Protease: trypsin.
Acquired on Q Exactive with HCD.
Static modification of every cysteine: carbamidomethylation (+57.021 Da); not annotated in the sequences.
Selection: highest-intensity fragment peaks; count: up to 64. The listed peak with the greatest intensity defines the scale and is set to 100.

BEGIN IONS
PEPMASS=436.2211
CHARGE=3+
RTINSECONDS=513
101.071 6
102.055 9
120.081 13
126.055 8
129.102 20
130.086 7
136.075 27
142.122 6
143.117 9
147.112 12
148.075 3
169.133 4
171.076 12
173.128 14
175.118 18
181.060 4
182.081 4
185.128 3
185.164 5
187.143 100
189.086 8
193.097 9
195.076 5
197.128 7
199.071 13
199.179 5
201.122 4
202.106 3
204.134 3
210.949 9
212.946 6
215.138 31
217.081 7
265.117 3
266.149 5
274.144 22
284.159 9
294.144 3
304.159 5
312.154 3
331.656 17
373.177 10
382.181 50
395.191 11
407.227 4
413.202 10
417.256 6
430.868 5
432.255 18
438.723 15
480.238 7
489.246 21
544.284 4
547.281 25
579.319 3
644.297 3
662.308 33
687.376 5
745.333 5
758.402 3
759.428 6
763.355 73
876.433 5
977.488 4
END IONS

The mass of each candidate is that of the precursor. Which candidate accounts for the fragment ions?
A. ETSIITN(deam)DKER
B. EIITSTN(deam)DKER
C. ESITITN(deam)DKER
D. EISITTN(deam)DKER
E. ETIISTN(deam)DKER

(C)
b and y ions matched: 11 for A, 9 for B, 14 for C, 11 for D and 9 for E.

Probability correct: 0.99
Fragment matches:
- 102.055: a1
- 173.128: int. SI-CO
- 175.118: y1
- 187.143: int. IT-CO
- 189.086: a2
- 197.128: int. IT-H2O
- 199.071: b2-H2O
- 201.122: int. SI
- 215.138: int. IT
- 217.081: b2
- 274.144: y4 2+
- 304.159: y2
- 312.154: b3-H2O
- 331.656: y5 2+
- 373.177: y6-H2O 2+
- 382.181: y6 2+
- 413.202: b4-H2O
- 432.255: y3
- 438.723: y7 2+
- 480.238: y8-H2O 2+
- 489.246: y8 2+
- 547.281: y4
- 644.297: y5-H2O
- 662.308: y5
- 763.355: y6
- 876.433: y7
- 977.488: y8